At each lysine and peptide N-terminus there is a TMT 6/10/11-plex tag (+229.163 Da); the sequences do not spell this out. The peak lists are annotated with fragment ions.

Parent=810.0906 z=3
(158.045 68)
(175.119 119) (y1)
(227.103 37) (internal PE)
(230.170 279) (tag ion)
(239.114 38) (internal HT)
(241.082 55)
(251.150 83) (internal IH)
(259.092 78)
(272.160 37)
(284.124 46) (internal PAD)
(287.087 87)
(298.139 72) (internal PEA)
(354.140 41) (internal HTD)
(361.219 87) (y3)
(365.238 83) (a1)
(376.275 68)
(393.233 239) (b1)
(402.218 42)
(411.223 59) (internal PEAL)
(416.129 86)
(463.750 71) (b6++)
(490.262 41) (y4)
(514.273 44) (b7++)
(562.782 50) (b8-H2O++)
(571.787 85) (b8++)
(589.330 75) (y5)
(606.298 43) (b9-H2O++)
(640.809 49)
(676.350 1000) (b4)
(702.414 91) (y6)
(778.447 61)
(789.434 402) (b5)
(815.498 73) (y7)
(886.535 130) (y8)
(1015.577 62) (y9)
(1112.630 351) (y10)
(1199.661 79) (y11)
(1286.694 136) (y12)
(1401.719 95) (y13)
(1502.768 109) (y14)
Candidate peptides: {"YPADIHTDSSPEALIVESVR": 0.99}
Modified residues: only the fixed ones; Calculated mass: 2427.2485 Da; Intensity explained: 87%; Protein: GTPase Era, mitochondrial (Dmel\CG7488, Q9VG07); Residues: 266-285; Taxon: Drosophila melanogaster; Neutral mass: 2427.250 Da; Order not fixed by the main ion series: P2-D4, S18-V19

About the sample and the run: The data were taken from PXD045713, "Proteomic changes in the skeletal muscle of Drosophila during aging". Source species: Drosophila melanogaster. Experimental condition: run type: fraction series; strain: w1118; material: thorax (skeletal muscle), male; mixed conditions: age 1 week and 8 weeks; fraction: 9. The peptides come from proteins digested with trypsin. Fragmentation was carried out by HCD, with Orbitrap Fusion as the instrument.